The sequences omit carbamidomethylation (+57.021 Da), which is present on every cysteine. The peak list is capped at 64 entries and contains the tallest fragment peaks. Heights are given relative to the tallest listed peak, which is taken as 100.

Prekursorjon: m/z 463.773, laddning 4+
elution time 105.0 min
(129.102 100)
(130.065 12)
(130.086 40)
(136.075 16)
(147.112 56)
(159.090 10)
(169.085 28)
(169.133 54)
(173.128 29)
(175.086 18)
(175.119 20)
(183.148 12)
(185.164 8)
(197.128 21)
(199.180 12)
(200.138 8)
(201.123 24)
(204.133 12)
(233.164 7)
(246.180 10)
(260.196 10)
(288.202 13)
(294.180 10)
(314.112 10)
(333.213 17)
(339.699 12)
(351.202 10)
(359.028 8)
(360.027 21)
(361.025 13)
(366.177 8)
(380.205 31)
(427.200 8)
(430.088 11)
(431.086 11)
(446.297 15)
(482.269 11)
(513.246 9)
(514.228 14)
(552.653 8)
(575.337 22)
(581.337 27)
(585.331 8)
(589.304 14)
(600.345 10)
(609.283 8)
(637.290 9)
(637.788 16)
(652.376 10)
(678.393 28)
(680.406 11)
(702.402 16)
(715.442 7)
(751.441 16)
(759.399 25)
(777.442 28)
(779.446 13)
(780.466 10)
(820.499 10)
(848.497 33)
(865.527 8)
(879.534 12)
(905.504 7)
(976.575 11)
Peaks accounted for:
y1-H2O: 129.10
y1: 147.11
a2: 169.13
y1-NH3: 130.09
y6-H2O^2+: 380.21
int PVIRPD: 678.39
y6-H2O: 759.40
y5: 575.34
b2: 197.13
y3: 333.21
y4: 446.30
int IRPD: 482.27
y2: 246.18
immonium W: 159.09
y14^3+: 552.65
y7: 905.50
First choice: VPVIRPDVAKW(ox)ELSVK
Assignment confidence: 40%

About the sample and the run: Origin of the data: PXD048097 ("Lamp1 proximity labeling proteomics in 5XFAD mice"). The sample under study is from Mus musculus. Experimental condition: treatment: proximity labeling with Lamp1 bait. The protein sample was treated with trypsin for digestion. Fragment spectra were generated by HCD and measured on Q Exactive.